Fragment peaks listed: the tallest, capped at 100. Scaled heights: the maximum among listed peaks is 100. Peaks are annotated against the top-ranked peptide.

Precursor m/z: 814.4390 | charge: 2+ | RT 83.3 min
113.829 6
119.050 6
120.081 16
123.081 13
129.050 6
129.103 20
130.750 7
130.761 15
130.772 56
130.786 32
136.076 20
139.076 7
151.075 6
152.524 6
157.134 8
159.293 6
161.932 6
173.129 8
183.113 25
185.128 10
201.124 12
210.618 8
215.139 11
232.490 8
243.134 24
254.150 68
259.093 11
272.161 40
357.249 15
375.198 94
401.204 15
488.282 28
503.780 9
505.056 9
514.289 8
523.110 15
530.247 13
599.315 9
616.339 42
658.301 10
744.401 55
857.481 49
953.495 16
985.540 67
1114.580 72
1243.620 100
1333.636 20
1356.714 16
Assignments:
  375.198 y3
  488.282 y4
  616.339 y5
  744.401 y6
  857.481 y7
  985.540 y8
  1114.580 y9
  1243.620 y10
  1356.714 y11
  201.124 b2
  272.161 b3
  514.289 b5
  599.315 y5-NH3
  183.113 b2-H2O
  254.150 b3-H2O
  173.129 a2
  157.134 AL-CO internal
  185.128 AL internal
  215.139 LE-CO internal
  243.134 LE internal
  259.093 EE internal
  401.204 SALE internal
Candidate: ISALEEQLQQIRAE
Posterior probability: 99%
PTMs: none
Molecular formula: C69H118N20O25
Calculated mass: 1626.8577 Da
Error: +3.5 ppm
Intensity explained: 69%
Bond coverage: 10 of 13
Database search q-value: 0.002
Source protein: Keratin, type I cytoskeletal 10 (KRT10, P13645)
Protein positions: 411-424
Organism: Homo sapiens
Measured neutral mass: 1626.863 Da

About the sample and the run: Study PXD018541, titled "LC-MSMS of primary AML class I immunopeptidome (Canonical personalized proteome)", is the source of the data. The origin of the sample is Homo sapiens. Experimental condition: material: leukemic blasts; clinical group: acute myeloid leukemia; extract: MHC class I peptides. The peptides under study were measured in the absence of a protease digestion step. The peptides were measured on Q Exactive HF.